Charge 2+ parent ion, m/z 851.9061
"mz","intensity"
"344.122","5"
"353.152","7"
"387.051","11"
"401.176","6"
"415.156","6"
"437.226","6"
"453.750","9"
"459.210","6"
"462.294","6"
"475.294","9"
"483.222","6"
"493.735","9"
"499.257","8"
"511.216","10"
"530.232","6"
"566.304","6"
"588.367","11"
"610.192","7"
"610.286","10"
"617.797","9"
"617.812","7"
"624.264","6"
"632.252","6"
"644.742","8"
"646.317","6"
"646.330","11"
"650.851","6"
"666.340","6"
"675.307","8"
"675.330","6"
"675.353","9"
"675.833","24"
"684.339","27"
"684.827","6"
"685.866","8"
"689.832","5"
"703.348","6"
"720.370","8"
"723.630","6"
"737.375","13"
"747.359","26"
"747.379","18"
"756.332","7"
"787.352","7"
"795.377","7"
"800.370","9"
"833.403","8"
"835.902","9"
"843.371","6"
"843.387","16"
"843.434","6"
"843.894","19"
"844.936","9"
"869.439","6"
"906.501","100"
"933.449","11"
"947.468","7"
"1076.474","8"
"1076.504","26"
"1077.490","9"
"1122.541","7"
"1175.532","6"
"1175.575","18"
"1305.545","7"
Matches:
1. NDNALVELSYEHNGK (confident)
Elemental formula: C72H111N21O27; Share of listed intensity explained: 21%; Protein match: ATP-dependent RNA helicase SrmB (NEF87_000481, A0ABY6HL95); Species: Candidatus Lokiarchaeum
Fragment matches: 344.122 = b3 | 415.156 = b4 | 437.226 = y4-H2O | 511.216 = b5-NH3 | 610.286 = b6-NH3 | 737.375 = y13^2 | 843.387 = precursor-NH3^2 | 843.894 = precursor-NH3^2 13C | 869.439 = b8 | 947.468 = y8 | 1076.504 = y9 | 1175.575 = y10

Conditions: Sample organism: Candidatus Lokiarchaeum ossiferum. Recorded for this sample: material: formaldehyde-crosslinked cell lysate; treatment: anti-Lokiactin antibody pull-down; extract: immunoprecipitation, on-bead digest. The enzyme used for digestion was trypsin. Which instrument? timsTOF HT.